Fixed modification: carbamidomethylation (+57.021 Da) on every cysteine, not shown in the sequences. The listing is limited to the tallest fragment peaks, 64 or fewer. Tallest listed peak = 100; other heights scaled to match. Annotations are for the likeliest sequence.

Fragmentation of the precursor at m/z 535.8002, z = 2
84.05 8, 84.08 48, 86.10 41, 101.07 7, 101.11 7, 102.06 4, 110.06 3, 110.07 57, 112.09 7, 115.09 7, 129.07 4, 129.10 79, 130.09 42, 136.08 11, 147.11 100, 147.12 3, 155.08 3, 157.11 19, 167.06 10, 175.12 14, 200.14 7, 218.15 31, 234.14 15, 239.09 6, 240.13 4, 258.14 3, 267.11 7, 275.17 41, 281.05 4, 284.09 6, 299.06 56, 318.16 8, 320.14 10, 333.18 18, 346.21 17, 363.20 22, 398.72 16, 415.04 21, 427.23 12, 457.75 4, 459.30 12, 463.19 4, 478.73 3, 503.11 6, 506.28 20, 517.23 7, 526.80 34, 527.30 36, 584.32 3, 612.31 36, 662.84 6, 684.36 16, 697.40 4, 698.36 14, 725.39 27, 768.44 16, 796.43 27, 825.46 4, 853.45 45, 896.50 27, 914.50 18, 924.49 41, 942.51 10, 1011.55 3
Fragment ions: 84.05 Imm-E-H2O, 84.08 Imm-K-NH3, 86.10 Imm-L/I, 101.07 AG-CO internal, 101.11 Imm-K, 102.06 Imm-E, 112.09 Imm-R-NH3, 129.07 AG internal, 129.10 y1-H2O, 130.09 y1-NH3, 147.11 y1, 200.14 y2-H2O, 218.15 y2, 258.14 y3-NH3, 275.17 y3, 346.21 y4, 363.20 b7++, 398.72 b8++, 427.23 b9++, 457.75 y10++, 459.30 y5, 526.80 precursor-H2O++, 527.30 precursor-H2O++ isotope, 584.32 a6, 612.31 b6, 697.40 a7, 725.39 b7, 768.44 a8, 796.43 b8, 825.46 a9, 853.45 b9, 896.50 a10, 914.50 y10, 924.49 b10
Candidates, best first:
1) RPSAAELAGAK [0.99]
Mods: none
Calculated monoisotopic mass: 1069.5880 Da
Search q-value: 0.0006
Order not shown by the fragments: P2-E6

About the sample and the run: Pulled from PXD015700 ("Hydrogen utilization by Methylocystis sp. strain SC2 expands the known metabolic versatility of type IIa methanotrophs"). The sample was taken from Methylocystis hydrogenophila. Conditions of this sample: strain: SC2; material: cells. Protein cleavage by trypsin. For these measurements the instrument was Q Exactive.